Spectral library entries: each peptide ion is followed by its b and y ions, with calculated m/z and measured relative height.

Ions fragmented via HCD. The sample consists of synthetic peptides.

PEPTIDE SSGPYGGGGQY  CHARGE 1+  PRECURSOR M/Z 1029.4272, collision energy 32
175.07 = 1% "b2"
182.08 = 7% "y1"
232.09 = 13% "b3"
310.14 = 37% "y2"
329.15 = 24% "b4"
367.16 = 12% "y3"
424.18 = 10% "y4"
481.20 = 24% "y5"
492.21 = 35% "b5"
538.23 = 87% "y6"
549.23 = 18% "b6"
606.25 = 17% "b7"
663.27 = 17% "b8"
701.29 = 26% "y7"
720.29 = 16% "b9"
798.34 = 100% "y8"
848.35 = 16% "b10"
855.36 = 75% "y9"
942.40 = 4% "y10"

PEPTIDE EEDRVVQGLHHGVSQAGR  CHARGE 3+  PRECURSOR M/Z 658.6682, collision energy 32
175.12 = 15% "y1"
406.21 = 68% "y8^2+"
457.22 = 18% "b8^2+"
474.74 = 20% "y9^2+"
518.27 = 13% "y5"
559.79 = 5% "y11^2+"
582.29 = 27% "b10^2+"
617.34 = 14% "y6"
650.82 = 26% "b11^2+"
674.36 = 100% "y7"
679.33 = 13% "b12^2+"
728.87 = 5% "b13^2+"
811.42 = 47% "y8"
856.42 = 4% "b7"
913.44 = 11% "b8"
948.48 = 11% "y9"
1026.52 = 30% "b9"
1163.58 = 33% "b10"

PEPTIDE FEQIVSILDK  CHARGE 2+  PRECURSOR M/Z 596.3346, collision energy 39
147.11 = 39% "y1"
262.14 = 100% "y2"
277.12 = 68% "b2"
375.22 = 95% "y3"
405.18 = 47% "b3"
488.31 = 31% "y4"
518.26 = 5% "b4"
575.34 = 93% "y5"
674.41 = 83% "y6"
787.49 = 33% "y7"
915.55 = 17% "y8"
1044.59 = 6% "y9"

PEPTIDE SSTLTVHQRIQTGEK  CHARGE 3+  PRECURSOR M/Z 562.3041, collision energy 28
147.11 = 4% "y1"
175.07 = 7% "b2"
276.12 = 1% "b3"
480.27 = 3% "y8^2+"
490.25 = 3% "b5"
548.80 = 7% "y9^2+"
562.31 = 100% "b10^2+"
598.33 = 9% "y10^2+"
648.85 = 27% "y11^2+"
705.40 = 19% "y12^2+"
755.92 = 23% "y13^2+"
769.90 = 2% "b14^2+"
799.44 = 5% "y14^2+"